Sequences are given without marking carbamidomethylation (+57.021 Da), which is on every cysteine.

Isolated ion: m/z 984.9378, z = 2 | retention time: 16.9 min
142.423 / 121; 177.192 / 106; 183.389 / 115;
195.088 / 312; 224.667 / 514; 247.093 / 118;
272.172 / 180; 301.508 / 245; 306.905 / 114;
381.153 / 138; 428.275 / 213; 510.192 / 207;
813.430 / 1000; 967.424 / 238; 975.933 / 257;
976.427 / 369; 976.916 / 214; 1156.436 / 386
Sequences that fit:
* GHGEETTAEEDGAQERPR 90%
PTMs: none; Molecular formula: C77H121N27O34; Theoretical neutral mass: 1967.8569 Da; Error: +2.1 ppm; Intensity explained: 63%; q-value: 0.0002; Measured neutral mass: 1967.861 Da; Residues whose order the peaks leave open: G1-H2, G3-E4, T6-D11, G12-E15, P17-R18
Peak identities: y2 (272.17), y3 (428.28), y7 (813.43), b2 (195.09), b4 (381.15), b5 (510.19), b11 (1156.44), precursor-H2O 2+ (975.93), precursor-NH3 2+ (976.43)

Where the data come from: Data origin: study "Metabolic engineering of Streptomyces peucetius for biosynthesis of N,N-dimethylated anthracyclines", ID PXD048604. Sample origin: Streptomyces peucetius subsp. caesius. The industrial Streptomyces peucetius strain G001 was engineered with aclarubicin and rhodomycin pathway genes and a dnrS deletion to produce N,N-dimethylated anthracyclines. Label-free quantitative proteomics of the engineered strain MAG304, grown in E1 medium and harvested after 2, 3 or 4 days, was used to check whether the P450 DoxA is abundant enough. Cleaved with trypsin. Tandem mass spectra were obtained on Q Exactive HF by means of HCD fragmentation.